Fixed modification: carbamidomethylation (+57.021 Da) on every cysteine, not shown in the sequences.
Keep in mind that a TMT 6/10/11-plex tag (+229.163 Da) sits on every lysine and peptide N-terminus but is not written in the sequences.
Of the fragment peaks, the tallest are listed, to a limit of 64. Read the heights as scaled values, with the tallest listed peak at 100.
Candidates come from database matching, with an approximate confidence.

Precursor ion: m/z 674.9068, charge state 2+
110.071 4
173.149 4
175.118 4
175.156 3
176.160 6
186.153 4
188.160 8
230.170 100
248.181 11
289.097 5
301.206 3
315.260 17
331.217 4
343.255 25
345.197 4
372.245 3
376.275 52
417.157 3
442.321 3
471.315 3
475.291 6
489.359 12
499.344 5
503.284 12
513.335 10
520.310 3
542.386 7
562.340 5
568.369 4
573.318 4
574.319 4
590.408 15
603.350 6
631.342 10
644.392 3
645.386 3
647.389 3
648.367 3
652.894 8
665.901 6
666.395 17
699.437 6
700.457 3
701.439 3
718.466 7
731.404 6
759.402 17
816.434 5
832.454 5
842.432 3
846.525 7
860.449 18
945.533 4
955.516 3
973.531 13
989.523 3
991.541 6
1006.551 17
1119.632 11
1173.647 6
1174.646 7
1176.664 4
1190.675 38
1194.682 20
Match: LCQQTIK - 0.99
Modifications: only the fixed ones
Error: +3.0 ppm
Neutral mass: 1347.799 Da
Order not fixed by the main ion series: none
Peak labels:
110.071 4 ?
173.149 4 ?
175.118 4 ?
175.156 3 ?
176.160 6 ?
186.153 4 ?
188.160 8 ?
230.170 100 intact tag
248.181 11 ?
289.097 5 int CQ
301.206 3 ?
315.260 17 a1
331.217 4 ?
343.255 25 b1
345.197 4 ?
372.245 3 ?
376.275 52 y1
417.157 3 int CQQ
442.321 3 ?
471.315 3 ?
475.291 6 a2
489.359 12 y2
499.344 5 ?
503.284 12 b2
513.335 10 ?
520.310 3 ?
542.386 7 ?
562.340 5 ?
568.369 4 ?
573.318 4 ?
574.319 4 ?
590.408 15 y3
603.350 6 a3
631.342 10 b3
644.392 3 ?
645.386 3 ?
647.389 3 ?
648.367 3 ?
652.894 8 ?
665.901 6 precursor-H2O 2+
666.395 17 precursor-NH3 2+
699.437 6 ?
700.457 3 y4-H2O
701.439 3 y4-NH3
718.466 7 y4
731.404 6 a4
759.402 17 b4
816.434 5 ?
832.454 5 a5
842.432 3 b5-H2O
846.525 7 y5
860.449 18 b5
945.533 4 a6
955.516 3 b6-H2O
973.531 13 b6
989.523 3 y6-NH3
991.541 6 ?
1006.551 17 y6
1119.632 11 ?
1173.647 6 ?
1174.646 7 ?
1176.664 4 ?
1190.675 38 ?
1194.682 20 ?

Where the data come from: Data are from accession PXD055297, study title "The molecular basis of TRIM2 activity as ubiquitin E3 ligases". The study covers Homo sapiens and Mus musculus. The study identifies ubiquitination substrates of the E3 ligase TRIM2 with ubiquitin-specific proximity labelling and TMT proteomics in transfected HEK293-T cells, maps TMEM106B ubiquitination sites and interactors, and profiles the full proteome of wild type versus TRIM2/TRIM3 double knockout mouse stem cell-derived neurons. Lysis, reduction/alkylation, SP3 trypsin digestion, TMT isobaric labelling, pooling, offline high pH reversed-phase fractionation; nanoLC C18 with DDA on Orbitrap Fusion Lumos, positive mode. Digestion enzyme: trypsin. Fragmented using HCD.